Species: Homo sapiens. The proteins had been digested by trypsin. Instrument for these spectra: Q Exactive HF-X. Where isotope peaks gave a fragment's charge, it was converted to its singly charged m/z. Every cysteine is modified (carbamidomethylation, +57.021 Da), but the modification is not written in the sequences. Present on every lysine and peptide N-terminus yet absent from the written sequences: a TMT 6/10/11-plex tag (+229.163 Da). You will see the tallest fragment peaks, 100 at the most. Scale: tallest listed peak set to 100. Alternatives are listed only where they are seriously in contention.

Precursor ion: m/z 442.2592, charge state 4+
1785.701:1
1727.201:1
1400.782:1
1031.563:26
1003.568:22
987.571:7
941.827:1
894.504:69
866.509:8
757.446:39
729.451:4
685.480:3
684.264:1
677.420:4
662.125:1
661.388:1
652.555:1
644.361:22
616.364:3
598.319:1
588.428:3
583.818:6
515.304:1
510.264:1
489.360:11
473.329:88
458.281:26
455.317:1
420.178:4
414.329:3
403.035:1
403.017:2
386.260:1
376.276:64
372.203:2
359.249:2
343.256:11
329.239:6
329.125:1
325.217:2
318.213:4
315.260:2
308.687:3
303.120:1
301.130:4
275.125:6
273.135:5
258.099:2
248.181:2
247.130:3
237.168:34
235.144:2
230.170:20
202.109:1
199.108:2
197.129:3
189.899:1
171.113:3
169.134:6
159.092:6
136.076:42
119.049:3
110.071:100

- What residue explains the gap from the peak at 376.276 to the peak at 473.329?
  Between the peaks lies a gap of 97.053, matching proline (P), for which the residue mass is 97.053.

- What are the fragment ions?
  - y1, 376.276
- y2, 473.329
- y2^2, 237.168
- b1, 343.256
- b2, 458.281
- b3, 644.361
- b4, 757.446
- b5, 894.504
- b6, 1031.563
- y1-17, 359.249
- y2-18, 455.317
- a1, 315.260
- a3, 616.364
- a4, 729.451
- a5, 866.509
- a6, 1003.568
- int. VP-28, 169.134
- int. VP, 197.129
- int. HH-28, 247.130
- int. HY-28, 273.135
- int. HH, 275.125
- int. HY, 301.130
- immonium H, 110.071
- immonium Y, 136.076
- immonium W, 159.092
- cleaved tag, 230.170

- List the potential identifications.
  LDWIHHYVPK [very high]